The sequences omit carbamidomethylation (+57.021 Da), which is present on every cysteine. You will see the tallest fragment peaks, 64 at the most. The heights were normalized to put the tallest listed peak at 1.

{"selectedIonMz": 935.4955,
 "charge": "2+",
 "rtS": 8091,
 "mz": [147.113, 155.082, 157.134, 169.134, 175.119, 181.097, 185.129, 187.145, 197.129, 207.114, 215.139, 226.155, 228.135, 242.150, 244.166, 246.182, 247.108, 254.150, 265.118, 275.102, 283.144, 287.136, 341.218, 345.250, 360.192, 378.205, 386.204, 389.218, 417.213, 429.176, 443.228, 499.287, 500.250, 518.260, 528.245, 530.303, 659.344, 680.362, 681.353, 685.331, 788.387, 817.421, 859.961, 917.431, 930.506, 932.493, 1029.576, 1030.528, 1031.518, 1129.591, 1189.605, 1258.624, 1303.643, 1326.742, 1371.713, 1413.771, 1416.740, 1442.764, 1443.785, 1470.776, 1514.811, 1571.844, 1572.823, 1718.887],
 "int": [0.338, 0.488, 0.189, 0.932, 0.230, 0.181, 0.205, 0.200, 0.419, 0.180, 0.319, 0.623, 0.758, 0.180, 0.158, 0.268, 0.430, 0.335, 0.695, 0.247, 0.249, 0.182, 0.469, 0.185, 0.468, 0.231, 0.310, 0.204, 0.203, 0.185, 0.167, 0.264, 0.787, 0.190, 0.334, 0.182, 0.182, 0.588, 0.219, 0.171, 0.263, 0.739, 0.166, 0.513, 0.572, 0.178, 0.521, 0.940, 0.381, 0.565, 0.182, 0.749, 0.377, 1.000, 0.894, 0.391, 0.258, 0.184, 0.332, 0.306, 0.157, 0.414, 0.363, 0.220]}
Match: AIGSAVLEVIEEENLQR
Confidence: confident, 99%
Chemical formula: C80H136N22O29; Calculated monoisotopic mass: 1868.9844 Da; Mass error: -4.2 ppm; Explained intensity: 24%; Protein: Alanine--glyoxylate aminotransferase 2, mitochondrial (Agxt2, Q64565); Precursor neutral mass: 1868.976 Da; Order not shown by the fragments: A1-I2, S4-A5, N14-Q16
What each peak is: 157.13 (a2); 175.12 (y1); 185.13 (b2); 242.15 (b3); 499.29 (b6); 530.30 (y4); 659.34 (y5); 788.39 (y6); 917.43 (y7); 1030.53 (y8); 1129.59 (y9); 1258.62 (y10); 1371.71 (y11); 1470.78 (y12)

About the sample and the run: The sample originates from Rattus norvegicus. Digestion protease: trypsin. Mass spectrometer Q Exactive, fragmentation HCD.